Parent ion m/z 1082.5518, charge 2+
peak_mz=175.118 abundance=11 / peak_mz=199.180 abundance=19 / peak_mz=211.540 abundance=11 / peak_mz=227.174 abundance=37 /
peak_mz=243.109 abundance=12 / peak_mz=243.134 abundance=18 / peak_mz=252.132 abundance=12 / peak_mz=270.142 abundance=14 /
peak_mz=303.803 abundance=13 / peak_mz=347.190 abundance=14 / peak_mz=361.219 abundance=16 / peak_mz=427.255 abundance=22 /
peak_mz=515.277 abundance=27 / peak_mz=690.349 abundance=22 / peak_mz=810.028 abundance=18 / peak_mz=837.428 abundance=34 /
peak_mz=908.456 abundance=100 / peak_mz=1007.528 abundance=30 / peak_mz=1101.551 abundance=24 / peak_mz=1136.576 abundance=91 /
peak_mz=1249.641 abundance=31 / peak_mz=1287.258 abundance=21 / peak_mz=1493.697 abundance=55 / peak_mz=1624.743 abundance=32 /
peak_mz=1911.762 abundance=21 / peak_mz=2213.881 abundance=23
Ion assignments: 175.118 (y1), 361.219 (y3), 690.349 (y6), 837.428 (y7), 908.456 (y8), 1007.528 (y9), 1136.576 (y10), 1249.641 (y11), 1493.697 (y13), 1624.743 (y14), 227.174 (b2), 199.180 (a2), 243.134 (int. LE), 427.255 (int. LLEA)
Rank 1: LLLEAMDELEVAFNNTSVR (confidence 99%)
Mods: none
Precursor error: +0.4 ppm
Matched intensity: 71%
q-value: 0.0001
Protein: Acetyl-CoA carboxylase 2 (ACACB, O00763)
Stretches of unproven order: L3-A5, D7-E8, N14-T16, S17-V18

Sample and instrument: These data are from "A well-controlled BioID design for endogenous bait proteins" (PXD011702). The sample under study is from Homo sapiens. HCT116 cells, doxorubicin 1 µM and biotin 50 µM for 24 h, RIPA lysis, streptavidin bead enrichment of biotinylated proteins, on-bead trypsin digestion, label-free LC-MS/MS on Q Exactive (HCD). Sample conditions: strain: HCT116; material: cells; treatment: doxorubicin and biotin; dose: doxorubicin 1 µM; biotin 50 µM; time: 24 h; medium: McCoy's 5A with dialyzed FBS; extract: streptavidin enrichment of biotinylated proteins. Digestion: trypsin. Acquisition instrument: Q Exactive. These are deconvoluted peaks, so an ion of higher charge, the precursor included, can appear at its 1+ m/z.